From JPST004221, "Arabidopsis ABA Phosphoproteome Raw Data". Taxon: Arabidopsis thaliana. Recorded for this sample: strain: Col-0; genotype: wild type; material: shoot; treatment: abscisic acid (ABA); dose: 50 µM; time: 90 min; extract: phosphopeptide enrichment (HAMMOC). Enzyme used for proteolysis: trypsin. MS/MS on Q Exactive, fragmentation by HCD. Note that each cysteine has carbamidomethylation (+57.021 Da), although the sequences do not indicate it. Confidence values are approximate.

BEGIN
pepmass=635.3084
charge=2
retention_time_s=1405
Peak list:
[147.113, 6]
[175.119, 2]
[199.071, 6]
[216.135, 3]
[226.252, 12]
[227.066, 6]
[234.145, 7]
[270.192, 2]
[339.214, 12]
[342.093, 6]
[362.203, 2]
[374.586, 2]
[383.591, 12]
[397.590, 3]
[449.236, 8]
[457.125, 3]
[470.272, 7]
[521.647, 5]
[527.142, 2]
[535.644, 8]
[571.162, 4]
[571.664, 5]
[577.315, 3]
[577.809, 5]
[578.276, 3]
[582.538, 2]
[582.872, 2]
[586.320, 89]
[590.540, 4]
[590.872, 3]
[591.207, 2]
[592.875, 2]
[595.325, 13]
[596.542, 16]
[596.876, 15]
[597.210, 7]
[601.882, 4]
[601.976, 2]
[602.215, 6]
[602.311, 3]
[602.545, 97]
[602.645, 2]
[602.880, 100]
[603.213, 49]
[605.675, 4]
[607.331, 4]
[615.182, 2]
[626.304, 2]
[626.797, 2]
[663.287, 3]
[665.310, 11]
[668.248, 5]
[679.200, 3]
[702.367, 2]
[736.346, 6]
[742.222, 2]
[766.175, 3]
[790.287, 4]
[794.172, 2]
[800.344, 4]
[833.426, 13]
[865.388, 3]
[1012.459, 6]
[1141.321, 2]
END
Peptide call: RLS(+79.97)PEHPPTR 99%
Modified residues: phosphorylation on S3
Chemical formula: C51H85N18O18P
Explained intensity: 22%
Bond coverage: 5 of 9
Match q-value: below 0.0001
Measured neutral mass: 1268.602 Da
Order taken from the database: R1-L2, P4-E5, P7-T9
Labelled peaks:
ion	m/z
y1	175.119
y4	470.272
y5	607.331
y7	833.426
b2	270.192
b5	663.287
b6	800.344
b3-98	339.214
b6-98	702.367
p-98^2+	586.320
p-18^2+	626.304
p-17^2+	626.797